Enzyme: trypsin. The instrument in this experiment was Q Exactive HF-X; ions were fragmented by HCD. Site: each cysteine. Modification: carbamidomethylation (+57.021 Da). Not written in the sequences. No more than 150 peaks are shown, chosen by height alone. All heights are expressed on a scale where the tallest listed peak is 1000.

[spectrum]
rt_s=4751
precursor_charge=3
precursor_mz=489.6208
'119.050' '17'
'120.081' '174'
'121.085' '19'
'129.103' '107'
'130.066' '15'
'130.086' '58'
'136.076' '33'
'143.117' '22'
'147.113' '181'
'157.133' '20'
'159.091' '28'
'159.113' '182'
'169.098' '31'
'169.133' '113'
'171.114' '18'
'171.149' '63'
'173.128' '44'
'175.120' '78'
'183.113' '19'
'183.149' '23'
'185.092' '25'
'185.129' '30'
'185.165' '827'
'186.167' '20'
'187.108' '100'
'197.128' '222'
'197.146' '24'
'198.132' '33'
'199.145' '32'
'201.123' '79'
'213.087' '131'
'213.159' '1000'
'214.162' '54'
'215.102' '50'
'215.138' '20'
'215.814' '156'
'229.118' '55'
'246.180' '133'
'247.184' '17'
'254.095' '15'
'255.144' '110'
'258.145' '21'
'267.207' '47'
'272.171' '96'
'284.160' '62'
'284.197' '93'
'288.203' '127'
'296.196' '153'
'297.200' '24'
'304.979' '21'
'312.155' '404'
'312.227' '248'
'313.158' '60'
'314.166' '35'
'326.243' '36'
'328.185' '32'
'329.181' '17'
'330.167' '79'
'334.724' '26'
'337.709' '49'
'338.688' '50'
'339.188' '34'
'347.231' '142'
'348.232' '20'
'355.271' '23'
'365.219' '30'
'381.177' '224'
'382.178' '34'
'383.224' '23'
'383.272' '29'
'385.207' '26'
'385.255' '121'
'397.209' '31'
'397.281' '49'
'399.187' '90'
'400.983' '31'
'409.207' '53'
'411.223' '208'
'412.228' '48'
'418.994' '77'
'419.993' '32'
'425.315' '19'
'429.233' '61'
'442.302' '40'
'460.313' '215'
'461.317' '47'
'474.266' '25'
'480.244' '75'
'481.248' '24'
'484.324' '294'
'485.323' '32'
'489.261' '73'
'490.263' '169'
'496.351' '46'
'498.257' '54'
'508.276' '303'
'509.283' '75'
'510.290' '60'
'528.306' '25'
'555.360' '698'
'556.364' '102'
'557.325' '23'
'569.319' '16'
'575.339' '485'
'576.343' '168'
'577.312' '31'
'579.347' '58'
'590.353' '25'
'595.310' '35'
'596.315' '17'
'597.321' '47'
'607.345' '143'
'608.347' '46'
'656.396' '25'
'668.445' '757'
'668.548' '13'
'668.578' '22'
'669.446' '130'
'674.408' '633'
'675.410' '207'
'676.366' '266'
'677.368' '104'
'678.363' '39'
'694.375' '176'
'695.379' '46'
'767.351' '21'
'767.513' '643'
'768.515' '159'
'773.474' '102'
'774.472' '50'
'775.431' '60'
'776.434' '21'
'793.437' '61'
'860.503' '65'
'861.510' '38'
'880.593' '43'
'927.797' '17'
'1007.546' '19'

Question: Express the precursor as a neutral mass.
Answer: 1465.841 Da, the result of (m/z minus 1.00728) times 3.

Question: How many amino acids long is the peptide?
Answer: Its length is 14 residues.

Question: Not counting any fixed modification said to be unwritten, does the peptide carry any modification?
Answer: No, nothing to report.

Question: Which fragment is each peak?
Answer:
129.10 → y1-H2O
130.09 → y1-NH3
147.11 → y1
169.13 → a2
197.13 → b2
198.13 → b2 iso1
246.18 → y2
247.18 → y2 iso1
296.20 → b3
297.20 → b3 iso1
312.16 → int(VPD)
313.16 → int(VPD) iso1
328.19 → int(VDL)
330.17 → int(DLT)
337.71 → y6 2+
347.23 → y3
348.23 → y3 iso1
399.19 → int(PDVS)
409.21 → int(PVPD)
411.22 → int(VPDV)
412.23 → int(VPDV) iso1
429.23 → int(VDLT)
442.30 → y4-H2O
460.31 → y4
461.32 → y4 iso1
498.26 → int(PDVSV)
508.28 → b5
509.28 → b5 iso1
557.33 → y5-H2O
575.34 → y5
576.34 → y5 iso1
579.35 → a6
595.31 → int(PVPDVS)
596.32 → int(PVPDVS) iso1
597.32 → int(PDVSVV)
607.35 → b6
608.35 → b6 iso1
656.40 → y6-H2O
674.41 → y6
675.41 → y6 iso1
676.37 → b7-H2O
677.37 → b7-H2O iso1
694.38 → b7
695.38 → b7 iso1
773.47 → y7
774.47 → y7 iso1
775.43 → b8-H2O
776.43 → b8-H2O iso1
793.44 → b8
860.50 → y8
861.51 → y8 iso1
1007.55 → b10

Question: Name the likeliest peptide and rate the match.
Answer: VPVPDVSVVDLTVK
P(correct): 99%
Other candidates: none

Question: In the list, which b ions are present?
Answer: b2, b3, b5, b6, b7, b8 and b10.

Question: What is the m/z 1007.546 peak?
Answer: Peak at m/z 1007.546, assigned b10: the first 10 residues (VPVPDVSVVD), charge 1+.